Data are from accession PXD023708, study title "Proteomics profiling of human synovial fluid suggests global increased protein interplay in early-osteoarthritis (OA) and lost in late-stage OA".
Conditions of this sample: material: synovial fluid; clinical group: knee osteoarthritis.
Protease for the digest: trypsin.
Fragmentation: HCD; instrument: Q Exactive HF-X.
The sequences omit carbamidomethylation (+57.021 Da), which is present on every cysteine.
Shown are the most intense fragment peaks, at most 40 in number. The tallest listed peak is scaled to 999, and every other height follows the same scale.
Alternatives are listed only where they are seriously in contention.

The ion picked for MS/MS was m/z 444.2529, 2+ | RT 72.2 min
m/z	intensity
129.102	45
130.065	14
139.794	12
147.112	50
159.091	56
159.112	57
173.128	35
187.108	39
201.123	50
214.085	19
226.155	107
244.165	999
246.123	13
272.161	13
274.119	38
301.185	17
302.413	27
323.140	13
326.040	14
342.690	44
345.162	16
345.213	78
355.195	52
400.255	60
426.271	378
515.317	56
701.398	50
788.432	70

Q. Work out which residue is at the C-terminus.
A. Lysine (K).

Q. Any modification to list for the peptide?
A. Nope.

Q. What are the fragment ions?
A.
y1-H2O 129.10
y1 147.11
immonium W 159.09
a2 159.11
VT-CO internal 173.13
b2 187.11
VT internal 201.12
y2-H2O 226.16
y2 244.17
SW-CO internal 246.12
AVT internal 272.16
SW internal 274.12
y6-NH3 2+ 342.69
y3 345.21
y4-H2O 426.27
y5 515.32
y6 701.40
y7 788.43

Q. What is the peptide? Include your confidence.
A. VSWAVTPK
Reliability: almost certain

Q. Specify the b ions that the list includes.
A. b2.

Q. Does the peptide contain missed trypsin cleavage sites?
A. No, none.

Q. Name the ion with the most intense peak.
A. m/z 244.165 corresponds to y2, i.e. the last 2 residues (PK), charge 1+.